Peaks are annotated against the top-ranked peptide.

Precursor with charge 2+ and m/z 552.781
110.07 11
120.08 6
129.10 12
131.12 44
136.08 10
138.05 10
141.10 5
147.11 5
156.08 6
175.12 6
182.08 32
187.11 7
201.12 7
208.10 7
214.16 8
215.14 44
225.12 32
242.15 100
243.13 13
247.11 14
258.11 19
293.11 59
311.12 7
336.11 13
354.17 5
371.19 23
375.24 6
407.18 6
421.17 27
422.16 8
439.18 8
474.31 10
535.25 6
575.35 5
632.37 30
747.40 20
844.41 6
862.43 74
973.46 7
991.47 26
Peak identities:
175.12	y1
375.24	y3
474.31	y4
575.35	y5
632.37	y6
747.40	y7
862.43	y8
991.47	y9
243.13	b2
844.41	y8-H2O
973.46	y9-H2O
225.12	b2-H2O
215.14	a2
Candidate: LEDDGTVVTR, 0.99
PTMs: none | Chemical formula: C45H77N13O19 | Share of listed intensity explained: 38% | Bonds covered: 8 of 9 | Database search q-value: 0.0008 | Species: Danio rerio

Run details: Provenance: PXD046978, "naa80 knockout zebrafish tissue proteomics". The material is from Danio rerio. Recorded for this sample: material: gut; genotype: wild type. Protein digestion was performed with trypsin. Spectra were acquired by HCD fragmentation; the instrument was Orbitrap Exploris 480.